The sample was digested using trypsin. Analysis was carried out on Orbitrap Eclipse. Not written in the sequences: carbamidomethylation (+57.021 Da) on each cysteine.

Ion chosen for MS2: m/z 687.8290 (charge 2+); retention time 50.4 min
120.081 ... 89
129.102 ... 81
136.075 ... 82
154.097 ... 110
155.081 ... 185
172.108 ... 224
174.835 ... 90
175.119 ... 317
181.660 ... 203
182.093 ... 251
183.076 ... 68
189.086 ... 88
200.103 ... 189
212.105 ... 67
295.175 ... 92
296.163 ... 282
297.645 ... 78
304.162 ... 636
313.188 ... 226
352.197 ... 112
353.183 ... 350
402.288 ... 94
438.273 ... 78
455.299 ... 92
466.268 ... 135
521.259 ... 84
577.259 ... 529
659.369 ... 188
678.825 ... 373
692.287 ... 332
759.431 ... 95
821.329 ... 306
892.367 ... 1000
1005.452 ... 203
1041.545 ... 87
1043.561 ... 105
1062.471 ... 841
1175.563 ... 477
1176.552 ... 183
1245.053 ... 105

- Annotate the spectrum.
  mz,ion
175.119,y1 +R
304.162,y2 +E
577.259,y5 +GTD
692.287,y6 +D
821.329,y7 +E
892.367,y8 +A
1005.452,y9 +L
1062.471,y10 +G
1175.563,y11 +L
200.103,b2 +QA
313.188,b3 +L
182.093,b2-H2O
183.076,b2-NH3
295.175,b3-H2O
296.163,b3-NH3
352.197,b4-H2O
353.183,b4-NH3
466.268,b5-NH3
172.108,a2
678.825,prec-H2O 2+

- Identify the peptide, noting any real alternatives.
  QALGLAEDGTDER (confidence 99%)

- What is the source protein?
  Cobalamin biosynthesis protein CobN (cobN, O53498), residues 702 to 714.

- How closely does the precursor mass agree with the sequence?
  A theoretical m/z of 687.8284 puts the error at +0.8 ppm.

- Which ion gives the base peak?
  mz=892.367; ion=y8; description=the last 8 residues (AEDGTDER), charge 1+